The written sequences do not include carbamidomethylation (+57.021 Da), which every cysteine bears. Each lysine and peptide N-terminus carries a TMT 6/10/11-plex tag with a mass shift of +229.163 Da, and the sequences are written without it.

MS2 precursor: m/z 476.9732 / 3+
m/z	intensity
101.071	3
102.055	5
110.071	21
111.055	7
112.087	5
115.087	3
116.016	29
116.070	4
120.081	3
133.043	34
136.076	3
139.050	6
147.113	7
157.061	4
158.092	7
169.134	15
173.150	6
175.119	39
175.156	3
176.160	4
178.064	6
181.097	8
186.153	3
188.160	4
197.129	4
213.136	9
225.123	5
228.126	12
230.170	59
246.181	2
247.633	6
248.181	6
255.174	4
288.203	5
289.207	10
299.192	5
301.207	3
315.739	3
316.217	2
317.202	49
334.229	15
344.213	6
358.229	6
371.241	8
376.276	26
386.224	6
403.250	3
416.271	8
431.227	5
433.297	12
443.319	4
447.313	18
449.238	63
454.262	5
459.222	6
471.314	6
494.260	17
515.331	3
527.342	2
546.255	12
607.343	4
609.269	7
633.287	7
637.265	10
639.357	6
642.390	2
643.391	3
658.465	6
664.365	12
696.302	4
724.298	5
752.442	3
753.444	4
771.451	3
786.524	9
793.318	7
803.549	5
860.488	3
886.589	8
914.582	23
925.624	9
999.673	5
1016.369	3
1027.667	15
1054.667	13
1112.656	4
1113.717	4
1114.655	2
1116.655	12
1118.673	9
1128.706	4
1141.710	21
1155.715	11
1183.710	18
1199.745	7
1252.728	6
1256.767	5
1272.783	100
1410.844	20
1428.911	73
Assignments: {"y1 +R": 175.119, "y2 +L": 288.203, "y4 +LN": 515.331, "y5 +Q": 643.391, "y6 +Q": 771.451, "y6++": 386.224, "y7 +K": 1128.706, "b1 +A": 301.207, "b2 +K": 658.465, "b3 +Q": 786.524, "b4 +Q": 914.582, "b5 +L": 1027.667, "b6 +N": 1141.710, "y1-NH3": 158.092, "a4": 886.589, "a5": 999.673, "a6": 1113.717, "precursor": 1428.911, "Imm-Q": 101.071, "Imm-R-NH3": 112.087, "intact tag": 230.170}
Matches:
* AKQQLNLR	90%
Elemental formula: C57[13C]8H115N17[15N]2O16
Precursor mass error: -0.0 ppm
Explained intensity: 27%
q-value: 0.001
Taxon: Homo sapiens
Measured neutral mass: 1427.898 Da

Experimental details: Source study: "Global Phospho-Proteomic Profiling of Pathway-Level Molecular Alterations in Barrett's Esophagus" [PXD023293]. The sample material stems from Homo sapiens. The sample: material: esophageal biopsy; multiplexed: Barrett's esophagus, paired adjacent normal and non-Barrett's control biopsies. Enzymatic digestion was performed using trypsin. The mass spectrometer was Q Exactive HF-X. Processing: isotope clusters collapsed and converted to charge 1; other peaks left as measured.